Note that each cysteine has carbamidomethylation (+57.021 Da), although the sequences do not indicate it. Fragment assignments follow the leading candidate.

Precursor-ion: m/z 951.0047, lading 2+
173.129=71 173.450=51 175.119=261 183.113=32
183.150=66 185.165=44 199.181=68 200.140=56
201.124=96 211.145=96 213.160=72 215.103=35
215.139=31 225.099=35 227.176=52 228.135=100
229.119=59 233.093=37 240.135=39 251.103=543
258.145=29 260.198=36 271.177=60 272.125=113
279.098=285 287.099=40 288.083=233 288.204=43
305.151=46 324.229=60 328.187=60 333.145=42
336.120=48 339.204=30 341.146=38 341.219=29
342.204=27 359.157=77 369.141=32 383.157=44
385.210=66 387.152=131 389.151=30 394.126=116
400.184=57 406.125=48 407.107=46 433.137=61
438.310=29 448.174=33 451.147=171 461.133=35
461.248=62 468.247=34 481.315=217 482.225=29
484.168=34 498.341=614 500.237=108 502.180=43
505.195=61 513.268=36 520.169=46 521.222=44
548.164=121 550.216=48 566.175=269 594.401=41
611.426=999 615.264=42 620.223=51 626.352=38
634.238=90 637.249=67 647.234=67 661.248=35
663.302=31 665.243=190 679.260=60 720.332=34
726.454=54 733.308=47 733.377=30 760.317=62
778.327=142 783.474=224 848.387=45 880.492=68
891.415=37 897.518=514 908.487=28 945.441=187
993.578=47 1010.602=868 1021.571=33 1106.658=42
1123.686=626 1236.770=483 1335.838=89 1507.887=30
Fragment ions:
y1	175.119
internal-IP-CO	183.150
internal-VL-CO	185.165
internal-LI-CO	199.181
internal-IN-CO	200.140
internal-DI-CO	201.124
internal-IP	211.145
internal-VL	213.160
internal-DV	215.103
internal-LI	227.176
internal-IN	228.135
internal-DI	229.119
a2	251.103
y2-NH3	271.177
internal-GDV	272.125
b2	279.098
internal-NGD	287.099
internal-DGD	288.083
y2	288.204
internal-IPL	324.229
internal-DVL	328.187
internal-YDG	336.120
internal-IIN	341.219
internal-GDVL	385.210
internal-DGDV	387.152
b3	394.126
internal-INGD	400.184
b4-H2O	433.137
b4	451.147
y4-NH3	481.315
y4	498.341
b5-H2O	548.164
b5	566.175
y5-NH3	594.401
y5	611.426
a6	637.249
b6-H2O	647.234
b6	665.243
y6	726.454
b7-H2O	760.317
b7	778.327
y7	783.474
y8-NH3	880.492
b8	891.415
y8	897.518
y9-NH3	993.578
y9	1010.602
y10-NH3	1106.658
y10	1123.686
y11	1236.770
y12	1335.838
y14	1507.887
Peptide call: DYDGDVLIINGDIPLIR, 0.99
Calculated monoisotopic mass: 1899.9942 Da; Mass error: +0.3 ppm; Explained intensity: 80%; Bonds covered: 14 of 16; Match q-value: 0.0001; Measured neutral mass: 1899.995 Da

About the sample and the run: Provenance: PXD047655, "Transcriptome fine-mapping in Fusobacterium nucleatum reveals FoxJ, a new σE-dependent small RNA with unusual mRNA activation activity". Origin (species): Fusobacterium nucleatum subsp. nucleatum ATCC 23726. Protease for the digest: trypsin. Fragmentation: HCD; instrument: Orbitrap Fusion.